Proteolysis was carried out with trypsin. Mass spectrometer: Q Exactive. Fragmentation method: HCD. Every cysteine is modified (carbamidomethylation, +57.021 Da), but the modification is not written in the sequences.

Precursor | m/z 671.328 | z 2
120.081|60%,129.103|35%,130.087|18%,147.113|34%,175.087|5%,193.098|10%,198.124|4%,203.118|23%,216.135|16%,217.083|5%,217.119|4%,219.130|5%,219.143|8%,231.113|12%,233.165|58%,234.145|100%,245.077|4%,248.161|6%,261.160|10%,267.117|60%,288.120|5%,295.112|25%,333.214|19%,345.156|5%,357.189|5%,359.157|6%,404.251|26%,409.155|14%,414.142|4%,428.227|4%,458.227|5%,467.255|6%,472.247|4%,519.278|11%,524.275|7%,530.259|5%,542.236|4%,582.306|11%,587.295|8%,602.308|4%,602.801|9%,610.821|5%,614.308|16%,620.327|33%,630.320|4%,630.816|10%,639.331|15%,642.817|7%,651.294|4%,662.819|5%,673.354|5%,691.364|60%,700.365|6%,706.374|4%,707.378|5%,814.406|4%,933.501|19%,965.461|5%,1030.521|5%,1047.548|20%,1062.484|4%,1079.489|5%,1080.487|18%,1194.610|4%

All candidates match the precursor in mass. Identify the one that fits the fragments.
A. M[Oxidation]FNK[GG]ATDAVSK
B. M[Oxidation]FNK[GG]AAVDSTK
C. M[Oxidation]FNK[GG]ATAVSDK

A
Count the b and y ions that match: 15 for A, 12 for B and 12 for C.

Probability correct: 99%
Assignments: 147.11 y1, 234.15 y2, 333.21 y3, 404.25 y4, 519.28 y5, 620.33 y6, 691.36 y7, 933.50 y8, 467.26 y8^2, 1047.55 y9, 524.28 y9^2, 1194.61 y10, 295.11 b2, 409.16 b3, 651.29 b4, 129.10 y1-18, 130.09 y1-17, 216.14 y2-18, 217.12 y2-17, 673.35 y7-18, 1030.52 y9-17, 231.11 b2-64, 345.16 b3-64, 587.30 b4-64, 267.12 a2, 639.33 parent-64^2, 662.82 parent-17^2, 217.08 int(TD), 288.12 int(ATD), 357.19 int(NK[GG]), 359.16 int(ATDA), 428.23 int(NK[GG]A), 530.26 int(K[GG]ATD), 120.08 Imm-F